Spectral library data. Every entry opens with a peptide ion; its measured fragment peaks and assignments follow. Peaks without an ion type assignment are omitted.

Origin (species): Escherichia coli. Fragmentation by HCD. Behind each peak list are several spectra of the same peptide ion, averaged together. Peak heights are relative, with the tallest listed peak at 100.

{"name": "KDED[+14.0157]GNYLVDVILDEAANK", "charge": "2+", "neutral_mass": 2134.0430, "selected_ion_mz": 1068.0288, "msms": [[147.11,26,"y1"],[226.12,52,"b2-H2O"],[227.10,7,"b2-NH3"],[229.12,9,"int(LD)"],[243.15,10,"y2-H2O"],[244.13,54,"b2"],[245.08,21,"int(DE)"],[261.16,100,"y2"],[315.17,10,"y3-NH3"],[332.19,71,"y3"],[342.20,8,"int(ILD)"],[355.16,15,"b3-H2O"],[358.16,12,"int(LDE)"],[373.17,19,"b3"],[387.15,12,"int(DEAA)"],[403.23,72,"y4"],[429.20,9,"int(LDEA)"],[484.20,11,"b4-H2O"],[502.21,26,"b4"],[514.26,10,"y5-H2O"],[532.27,73,"y5"],[541.22,6,"b5-H2O"],[559.24,14,"b5"],[631.80,7,"b11^2"],[647.30,64,"y6"],[656.25,27,"b6-NH3"],[673.28,25,"b6"],[760.38,73,"y7"],[808.35,13,"a7"],[818.33,7,"b7-H2O"],[819.32,21,"b7-NH3"],[836.34,41,"b7"],[873.47,59,"y8"],[921.43,12,"a8"],[932.40,14,"b8-NH3"],[949.42,49,"b8"],[972.53,38,"y9"],[1020.50,7,"a9"],[1031.47,10,"b9-NH3"],[1048.49,57,"b9"],[1059.52,14,"precursor-NH3^2"],[1087.56,81,"y10"],[1163.52,52,"b10"],[1186.63,63,"y11"],[1262.59,46,"b11"],[1299.71,50,"y12"],[1375.67,39,"b12"],[1462.78,24,"y13"],[1488.75,14,"b13"],[1576.81,9,"y14"],[1603.79,18,"b14"],[1633.84,19,"y15"],[1732.82,8,"b15"],[1803.86,8,"b16"],[1874.90,10,"b17"],[2006.95,7,"y18"]]}
Estimated confidence: very strong

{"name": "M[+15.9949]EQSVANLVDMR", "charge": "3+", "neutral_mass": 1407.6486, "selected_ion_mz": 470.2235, "msms": [[175.12,34,"y1"],[306.16,82,"y2"],[421.19,16,"y3"],[520.25,17,"y4"],[557.79,9,"y10-H2O^2"],[558.29,10,"y10-H2O^2 iso1"],[633.34,16,"y5"],[747.38,36,"y6"],[818.42,100,"y7"],[917.49,38,"y8"],[1004.52,63,"y9"],[1115.55,13,"y10-NH3"],[1132.58,27,"y10"],[1261.62,13,"y11"]]}
Estimated confidence: very strong